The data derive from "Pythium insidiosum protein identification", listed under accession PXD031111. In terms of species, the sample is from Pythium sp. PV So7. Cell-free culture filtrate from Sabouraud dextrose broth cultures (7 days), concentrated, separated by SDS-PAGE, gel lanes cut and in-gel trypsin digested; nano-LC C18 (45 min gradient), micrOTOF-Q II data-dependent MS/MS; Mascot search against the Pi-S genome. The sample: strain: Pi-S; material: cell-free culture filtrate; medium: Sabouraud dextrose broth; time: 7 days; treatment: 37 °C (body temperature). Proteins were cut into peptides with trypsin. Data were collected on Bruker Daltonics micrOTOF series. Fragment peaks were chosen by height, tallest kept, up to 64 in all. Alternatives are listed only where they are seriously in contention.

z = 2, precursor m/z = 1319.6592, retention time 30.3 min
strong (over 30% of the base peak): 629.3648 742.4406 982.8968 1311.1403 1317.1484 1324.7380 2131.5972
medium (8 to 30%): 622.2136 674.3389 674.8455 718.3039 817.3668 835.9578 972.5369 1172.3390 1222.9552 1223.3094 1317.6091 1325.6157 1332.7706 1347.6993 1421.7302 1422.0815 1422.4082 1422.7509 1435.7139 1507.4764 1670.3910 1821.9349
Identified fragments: 629.36: y6, 718.30: b6, 742.44: y7, 817.37: b7, 972.54: y9, 1311.14: parent-NH3++, 1347.70: y12, 1821.93: y17
Best match: EMTDQIVGGNVFEFVTEIPNTVAK
Probability correct: 90%
Could also be: none
Chemical formula: C117H184N28O39S | Mass error: +1.6 ppm | Precursor neutral mass: 2637.304 Da | Order not fixed by the main ion series: E1-I6, G8-F12, E13-V15, T16-E17, P19-K24